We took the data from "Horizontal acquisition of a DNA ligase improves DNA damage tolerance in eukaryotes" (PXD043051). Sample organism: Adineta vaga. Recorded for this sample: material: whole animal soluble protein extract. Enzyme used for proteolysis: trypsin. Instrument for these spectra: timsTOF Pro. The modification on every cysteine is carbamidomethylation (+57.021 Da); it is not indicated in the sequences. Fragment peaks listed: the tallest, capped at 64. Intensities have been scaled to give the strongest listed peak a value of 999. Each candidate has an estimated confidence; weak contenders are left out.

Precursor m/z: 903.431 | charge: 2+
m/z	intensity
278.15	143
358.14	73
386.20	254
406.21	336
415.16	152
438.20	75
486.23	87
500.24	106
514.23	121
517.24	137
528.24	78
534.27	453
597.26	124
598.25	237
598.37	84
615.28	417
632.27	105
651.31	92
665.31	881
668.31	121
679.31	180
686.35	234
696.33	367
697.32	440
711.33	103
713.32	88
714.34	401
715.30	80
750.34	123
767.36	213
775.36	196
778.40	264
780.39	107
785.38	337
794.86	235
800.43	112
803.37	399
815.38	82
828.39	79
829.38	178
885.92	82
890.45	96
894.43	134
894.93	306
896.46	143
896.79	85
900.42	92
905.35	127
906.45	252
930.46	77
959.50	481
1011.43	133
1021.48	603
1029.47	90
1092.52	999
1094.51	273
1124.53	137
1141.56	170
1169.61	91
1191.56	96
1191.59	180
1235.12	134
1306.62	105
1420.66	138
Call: SIGQNDVADQIMQQMK (confident)
Chemical formula: C73H124N22O27S2
Theoretical neutral mass: 1804.8448 Da
Matched intensity: 70%
Cleavages seen: 12 of 15
Observed mass: 1804.847 Da
Order not fixed by the main ion series: S1-I2, G3-Q4, M15-K16
Assigned peaks:
278.15	y2
406.21	y3
534.27	y4
665.31	y5
778.40	y6
906.45	y7
1021.48	y8
1092.52	y9
1191.59	y10
1306.62	y11
1420.66	y12
803.37	y14^2
386.20	b4
615.28	b6
714.34	b7
785.38	b8
900.42	b9
1141.56	b11
517.24	y4-17
794.86	y14-17^2
597.26	b6-18
598.25	b6-17
696.33	b7-18
697.32	b7-17
767.36	b8-18
1011.43	b10-17
1124.53	b11-17
686.35	a7
894.43	parent-18^2
894.93	parent-17^2
358.14	QND internal
415.16	GQND internal